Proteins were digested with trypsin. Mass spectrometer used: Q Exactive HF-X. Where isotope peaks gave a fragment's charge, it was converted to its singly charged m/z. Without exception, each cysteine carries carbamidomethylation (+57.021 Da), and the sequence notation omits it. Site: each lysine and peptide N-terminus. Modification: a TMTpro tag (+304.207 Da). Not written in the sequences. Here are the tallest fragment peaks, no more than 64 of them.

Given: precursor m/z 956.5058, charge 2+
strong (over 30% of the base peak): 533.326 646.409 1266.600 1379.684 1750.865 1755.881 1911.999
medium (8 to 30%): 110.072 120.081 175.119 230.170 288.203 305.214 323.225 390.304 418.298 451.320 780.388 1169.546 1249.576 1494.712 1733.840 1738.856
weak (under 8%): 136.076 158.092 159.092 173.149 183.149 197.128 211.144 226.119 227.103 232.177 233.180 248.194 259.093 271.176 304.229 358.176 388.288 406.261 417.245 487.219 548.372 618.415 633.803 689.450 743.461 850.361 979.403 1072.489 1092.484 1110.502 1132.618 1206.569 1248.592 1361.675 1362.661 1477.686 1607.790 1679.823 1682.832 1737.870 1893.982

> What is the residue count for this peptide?
The peptide has 13 residues.

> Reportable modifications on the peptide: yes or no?
Modifications to report: none.

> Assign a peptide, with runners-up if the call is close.
LDLPPYESFEELR
P(correct): 0.99

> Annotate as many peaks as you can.
175.12 y1, 288.20 y2, 417.25 y3, 780.39 y6, 1072.49 y8, 1169.55 y9, 1266.60 y10, 633.80 y10(2+), 1379.68 y11, 1494.71 y12, 418.30 b1, 533.33 b2, 646.41 b3, 743.46 b4, 1132.62 b7, 158.09 y1-NH3, 271.18 y2-NH3, 1248.59 y10-H2O, 1249.58 y10-NH3, 1361.68 y11-H2O, 1362.66 y11-NH3, 1477.69 y12-NH3, 390.30 a1, 618.42 a3, 1912.00 prec, 183.15 internal LP-CO, 211.14 internal LP, 259.09 internal EE, 358.18 internal PPY, 487.22 internal PPYE, 120.08 Imm-F, 136.08 Imm-Y, 305.21 tag ion